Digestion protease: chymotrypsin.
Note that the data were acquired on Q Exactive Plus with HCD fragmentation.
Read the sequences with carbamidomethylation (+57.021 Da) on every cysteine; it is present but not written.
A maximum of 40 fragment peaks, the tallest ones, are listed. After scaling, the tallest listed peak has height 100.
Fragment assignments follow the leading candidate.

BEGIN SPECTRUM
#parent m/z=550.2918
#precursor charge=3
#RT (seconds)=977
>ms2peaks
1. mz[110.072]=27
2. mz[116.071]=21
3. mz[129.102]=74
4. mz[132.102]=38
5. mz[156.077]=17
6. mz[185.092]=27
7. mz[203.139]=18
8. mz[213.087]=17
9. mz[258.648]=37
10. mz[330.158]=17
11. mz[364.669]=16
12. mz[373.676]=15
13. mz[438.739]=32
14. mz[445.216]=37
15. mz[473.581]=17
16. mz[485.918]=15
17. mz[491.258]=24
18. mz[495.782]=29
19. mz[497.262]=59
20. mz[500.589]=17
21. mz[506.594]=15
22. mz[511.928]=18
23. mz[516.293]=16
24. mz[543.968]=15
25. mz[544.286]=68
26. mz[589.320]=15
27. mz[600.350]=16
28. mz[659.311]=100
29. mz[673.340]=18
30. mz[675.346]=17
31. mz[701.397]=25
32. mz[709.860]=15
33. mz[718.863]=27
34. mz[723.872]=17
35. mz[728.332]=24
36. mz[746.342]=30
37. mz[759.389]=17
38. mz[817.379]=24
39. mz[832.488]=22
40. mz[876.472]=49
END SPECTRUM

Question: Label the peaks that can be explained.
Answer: 132.102 is y1+ +L, 203.139 is y2+ +A, 832.488 is y8+, 495.782 is y10++ +SA, 445.216 is b5+, 544.286 is b6+ +V, 659.311 is b7+ +D, 330.158 is b7++, 746.342 is b8+ +S, 373.676 is b8++, 817.379 is b9+ +A, 673.340 is b14++, 723.872 is b15++ +T, 759.389 is b16++ +A, 709.860 is y15-NH3++, 728.332 is b8-H2O+, 364.669 is b8-H2O++

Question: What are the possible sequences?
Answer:
1. GRGSSVDSATKKGNTAL (confident)

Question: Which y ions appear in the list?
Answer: y1, y2, y8 and y10.

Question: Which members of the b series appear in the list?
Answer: b5, b6, b7, b8, b9, b14, b15 and b16.

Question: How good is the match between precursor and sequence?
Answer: With a calculated m/z of 550.2919, the error comes to -0.3 ppm.